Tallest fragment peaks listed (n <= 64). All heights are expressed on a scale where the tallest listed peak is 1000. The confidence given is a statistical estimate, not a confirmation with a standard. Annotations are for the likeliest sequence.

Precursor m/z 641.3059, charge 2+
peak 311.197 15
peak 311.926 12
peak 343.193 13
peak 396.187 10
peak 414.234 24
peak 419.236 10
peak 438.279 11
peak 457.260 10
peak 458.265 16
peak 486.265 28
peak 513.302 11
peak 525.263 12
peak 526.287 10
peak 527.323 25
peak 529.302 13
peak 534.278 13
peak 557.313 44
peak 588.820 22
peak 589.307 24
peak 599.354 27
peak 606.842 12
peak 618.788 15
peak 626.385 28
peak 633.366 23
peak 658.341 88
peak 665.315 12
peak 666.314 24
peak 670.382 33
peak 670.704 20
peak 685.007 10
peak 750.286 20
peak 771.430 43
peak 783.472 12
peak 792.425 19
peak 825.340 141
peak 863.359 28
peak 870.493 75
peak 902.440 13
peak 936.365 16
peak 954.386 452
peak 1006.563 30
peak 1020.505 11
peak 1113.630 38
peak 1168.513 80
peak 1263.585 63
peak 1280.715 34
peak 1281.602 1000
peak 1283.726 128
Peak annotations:
311.197 b2-NH3
419.236 y3
457.260 b3
534.278 y4
665.315 y5
825.340 y6
863.359 b6
936.365 y7-H2O
954.386 y7
1168.513 y8
1281.602 parent
Best hit: LK(hib)EC(cam)MDMLR
Match probability: 90%
Could also be: -
Mods: hydroxyisobutyrylation on K2 and carbamidomethylation on C4 | Calculated mass: 1280.5927 Da | Mass error: +3.5 ppm | Intensity explained: 63% | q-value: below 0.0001 | Source protein: Glutaminase kidney isoform, mitochondrial (Gls, D3Z7P3)

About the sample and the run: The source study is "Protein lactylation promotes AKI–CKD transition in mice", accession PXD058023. The origin of the sample is Mus musculus. Sample conditions: material: kidney. The digest was prepared with trypsin. The mass spectrometer used for acquisition was timsTOF Pro. Multiply charged fragments may be listed at their singly charged m/z, since the data were charge-deconvoluted.